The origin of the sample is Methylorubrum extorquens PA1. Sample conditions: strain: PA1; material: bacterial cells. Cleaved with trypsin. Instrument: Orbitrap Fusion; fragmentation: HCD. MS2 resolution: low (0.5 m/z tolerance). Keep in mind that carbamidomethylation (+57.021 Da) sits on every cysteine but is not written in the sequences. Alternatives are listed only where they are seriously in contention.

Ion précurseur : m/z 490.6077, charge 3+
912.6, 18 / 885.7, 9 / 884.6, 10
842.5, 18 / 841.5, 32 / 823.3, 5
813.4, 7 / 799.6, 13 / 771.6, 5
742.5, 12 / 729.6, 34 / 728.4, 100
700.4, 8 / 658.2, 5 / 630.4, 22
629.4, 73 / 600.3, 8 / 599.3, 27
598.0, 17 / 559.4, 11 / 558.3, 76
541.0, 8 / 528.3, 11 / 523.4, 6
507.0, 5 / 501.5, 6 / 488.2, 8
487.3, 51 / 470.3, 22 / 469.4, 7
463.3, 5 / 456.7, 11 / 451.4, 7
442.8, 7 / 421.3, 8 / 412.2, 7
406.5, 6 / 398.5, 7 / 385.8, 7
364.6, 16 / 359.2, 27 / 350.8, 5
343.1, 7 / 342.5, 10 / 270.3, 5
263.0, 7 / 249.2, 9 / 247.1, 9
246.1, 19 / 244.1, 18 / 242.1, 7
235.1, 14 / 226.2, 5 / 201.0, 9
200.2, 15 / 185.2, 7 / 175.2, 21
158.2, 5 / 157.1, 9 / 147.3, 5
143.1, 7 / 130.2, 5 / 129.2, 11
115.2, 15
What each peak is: 175.2 y1 | 246.1 y2 | 359.2 y3 | 487.3 y4 | 244.1 y4^2 | 558.3 y5 | 629.4 y6 | 742.5 y7 | 270.3 b2 | 200.2 b3^2 | 528.3 b4 | 599.3 b5 | 728.4 b6 | 364.6 b6^2 | 841.5 b7 | 421.3 b7^2 | 912.6 b8 | 456.7 b8^2 | 157.1 y1-18 | 470.3 y4-17 | 488.2 y4+i | 559.4 y5+i | 600.3 b5+i | 630.4 y6+i | 729.6 b6+i | 842.5 b7+i
First choice: LREEAELAAQLAR
Probability: 0.99
Monoisotopic mass: 1468.7998 Da
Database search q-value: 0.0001
Protein match: Uncharacterized protein (KEC54_22240, A0A1P8QPV4)
Protein's organism: Methylorubrum extorquens
Observed mass: 1468.801 Da